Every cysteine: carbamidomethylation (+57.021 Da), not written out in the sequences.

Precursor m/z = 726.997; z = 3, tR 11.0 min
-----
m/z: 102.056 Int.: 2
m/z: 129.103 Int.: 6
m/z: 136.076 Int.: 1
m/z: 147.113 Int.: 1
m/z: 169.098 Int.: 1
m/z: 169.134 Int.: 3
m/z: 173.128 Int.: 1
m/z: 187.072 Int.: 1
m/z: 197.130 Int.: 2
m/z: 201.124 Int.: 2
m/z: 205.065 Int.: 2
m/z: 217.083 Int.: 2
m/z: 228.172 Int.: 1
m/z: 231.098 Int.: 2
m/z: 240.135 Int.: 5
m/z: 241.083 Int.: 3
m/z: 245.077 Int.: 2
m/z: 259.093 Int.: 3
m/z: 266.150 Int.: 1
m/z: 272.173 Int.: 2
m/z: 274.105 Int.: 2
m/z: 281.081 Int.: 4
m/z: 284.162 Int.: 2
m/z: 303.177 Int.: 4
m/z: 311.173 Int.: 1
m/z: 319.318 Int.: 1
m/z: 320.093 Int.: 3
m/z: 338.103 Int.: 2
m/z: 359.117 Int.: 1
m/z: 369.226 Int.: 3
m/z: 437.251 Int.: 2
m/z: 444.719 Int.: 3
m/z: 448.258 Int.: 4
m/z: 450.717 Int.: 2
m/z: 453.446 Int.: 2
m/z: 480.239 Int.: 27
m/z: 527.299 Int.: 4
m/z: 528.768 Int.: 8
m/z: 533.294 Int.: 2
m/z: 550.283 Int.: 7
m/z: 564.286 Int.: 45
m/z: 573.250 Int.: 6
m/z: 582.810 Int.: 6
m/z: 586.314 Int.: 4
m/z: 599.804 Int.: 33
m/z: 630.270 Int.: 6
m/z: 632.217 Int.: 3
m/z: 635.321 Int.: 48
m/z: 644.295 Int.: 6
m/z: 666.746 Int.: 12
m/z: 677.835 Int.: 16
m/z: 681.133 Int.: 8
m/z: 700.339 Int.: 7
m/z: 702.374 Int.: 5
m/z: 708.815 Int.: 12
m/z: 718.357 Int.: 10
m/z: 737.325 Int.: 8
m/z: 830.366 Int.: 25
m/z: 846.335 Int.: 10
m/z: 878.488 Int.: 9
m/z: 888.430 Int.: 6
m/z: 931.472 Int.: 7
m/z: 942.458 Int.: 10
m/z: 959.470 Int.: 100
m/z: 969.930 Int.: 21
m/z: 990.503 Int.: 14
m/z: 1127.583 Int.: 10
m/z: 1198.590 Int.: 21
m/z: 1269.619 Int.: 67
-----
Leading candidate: TVVHQHEGAPAAAPVSSSDGM(ox)D
Confidence in the match: 99%
Runners-up: none
Modified residues: oxidation on M21
Elemental formula: C89H139N27O35S
Backbone bonds with an ion: 11 of 21
Protein: CHCH domain-containing protein (PPAR00522_LOCUS16366, A0A7S0YJP9)
Position in protein: 114-135
Explained peaks:
* 102.056 = immonium E
* 169.098 = internal AP
* 169.134 = internal PV-CO
* 173.128 = a2
* 187.072 = internal EG
* 197.130 = internal PV
* 201.124 = b2
* 205.065 = internal GM(ox)
* 217.083 = y2-CH4SO
* 240.135 = internal APA
* 266.150 = internal PVS-H2O
* 274.105 = y3-CH4SO
* 281.081 = y2
* 284.162 = internal PVS
* 311.173 = internal APAA
* 320.093 = y3-H2O
* 338.103 = y3
* 437.251 = b4
* 444.719 = b8 2+
* 480.239 = b9 2+
* 528.768 = b10 2+
* 564.286 = b11 2+
* 573.250 = internal PVSSSD
* 599.804 = b12 2+
* 635.321 = b13 2+
* 702.374 = b6
* 888.430 = b8
* 931.472 = a9
* 942.458 = b9-NH3
* 959.470 = b9
* 1198.590 = b12
* 1269.619 = b13

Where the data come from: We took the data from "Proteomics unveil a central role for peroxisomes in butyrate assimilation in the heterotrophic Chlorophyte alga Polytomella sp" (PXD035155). The biological source of the sample is Polytomella sp. SAG 198.80. The peptides come from proteins digested with trypsin. Instrument of acquisition: Q Exactive HF.